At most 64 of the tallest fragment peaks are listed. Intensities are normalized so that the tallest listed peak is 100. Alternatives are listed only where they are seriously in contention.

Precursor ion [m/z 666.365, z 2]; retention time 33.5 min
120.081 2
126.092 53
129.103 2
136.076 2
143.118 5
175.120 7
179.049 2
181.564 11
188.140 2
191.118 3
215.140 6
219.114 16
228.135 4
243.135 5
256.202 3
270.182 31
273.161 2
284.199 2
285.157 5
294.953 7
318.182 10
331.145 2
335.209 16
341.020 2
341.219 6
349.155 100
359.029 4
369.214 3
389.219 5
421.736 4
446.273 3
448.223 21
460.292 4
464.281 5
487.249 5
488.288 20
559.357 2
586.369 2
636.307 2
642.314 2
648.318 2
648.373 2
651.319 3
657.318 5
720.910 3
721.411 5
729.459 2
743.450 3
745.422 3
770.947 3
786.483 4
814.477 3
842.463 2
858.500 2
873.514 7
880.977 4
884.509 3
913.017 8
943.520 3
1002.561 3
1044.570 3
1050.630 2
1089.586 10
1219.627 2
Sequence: IESESGGLIK(+42.01)TR (90%)
Theoretical neutral mass: 1330.7092 Da
Cleavages seen: 8 of 11
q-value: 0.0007
Species: Saccharomyces cerevisiae
Annotation:
| m/z | ion |
|---|---|
| 126.092 | imm K(ac)-NH3 |
| 143.118 | imm K(ac) |
| 175.120 | y1 |
| 215.140 | a2 |
| 243.135 | b2 |
| 446.273 | y3 |
| 559.357 | y4 |
| 729.459 | y6 |
| 786.483 | y7 |
| 873.514 | y8 |
| 1002.561 | y9 |
| 1089.586 | y10 |

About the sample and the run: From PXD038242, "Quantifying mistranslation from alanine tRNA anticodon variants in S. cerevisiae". Source species: Saccharomyces cerevisiae. The study measures how much alanine is wrongly incorporated into yeast proteins when cells express one of 57 alanine tRNAs with altered anticodons. Each strain carries a single-copy plasmid with one tRNA variant under doxycycline induction, and the proteome is analysed by LC-MS/MS to detect substitutions of the codon-specified amino acid by alanine. Sample details: material: cells; medium: medium lacking leucine and uracil. Proteins were subjected to digestion with trypsin. Recorded with HCD fragmentation (instrument: Orbitrap Eclipse).